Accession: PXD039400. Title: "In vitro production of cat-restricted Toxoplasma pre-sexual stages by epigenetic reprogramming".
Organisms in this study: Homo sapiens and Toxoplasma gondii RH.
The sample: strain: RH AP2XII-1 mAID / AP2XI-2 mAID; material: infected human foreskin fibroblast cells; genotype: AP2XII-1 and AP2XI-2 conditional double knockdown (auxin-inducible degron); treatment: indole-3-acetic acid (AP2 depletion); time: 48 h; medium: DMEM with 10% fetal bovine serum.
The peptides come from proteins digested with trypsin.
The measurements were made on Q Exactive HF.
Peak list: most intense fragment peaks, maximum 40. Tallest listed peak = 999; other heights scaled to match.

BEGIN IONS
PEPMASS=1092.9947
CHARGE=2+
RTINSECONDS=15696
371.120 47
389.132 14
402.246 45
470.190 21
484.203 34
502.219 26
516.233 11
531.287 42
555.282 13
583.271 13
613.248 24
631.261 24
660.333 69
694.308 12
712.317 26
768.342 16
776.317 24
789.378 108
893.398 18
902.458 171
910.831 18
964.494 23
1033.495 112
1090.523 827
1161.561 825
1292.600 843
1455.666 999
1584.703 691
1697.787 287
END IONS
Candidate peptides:
1) VDDGTLEYMAGMLEEEGVAR | 99%
Modified residues: none
Intensity explained: 95%
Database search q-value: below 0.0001
Source protein: ATP-binding cassette sub-family F member 1 (BN1205_010090, A0A0F7URF8)
Organism: Toxoplasma gondii
Measured neutral mass: 2183.975 Da
Order not fixed by the main ion series: V1-T5, G17-R20
Identified fragments: {"y4": 402.246, "y5": 531.287, "y6": 660.333, "y7": 789.378, "y8": 902.458, "y9": 1033.495, "y10": 1090.523, "y11": 1161.561, "y12": 1292.600, "y13": 1455.666, "y14": 1584.703, "y15": 1697.787, "b8": 893.398, "b5-H2O": 470.190, "b6-H2O": 583.271, "b7-H2O": 712.317, "int. DDGT": 389.132}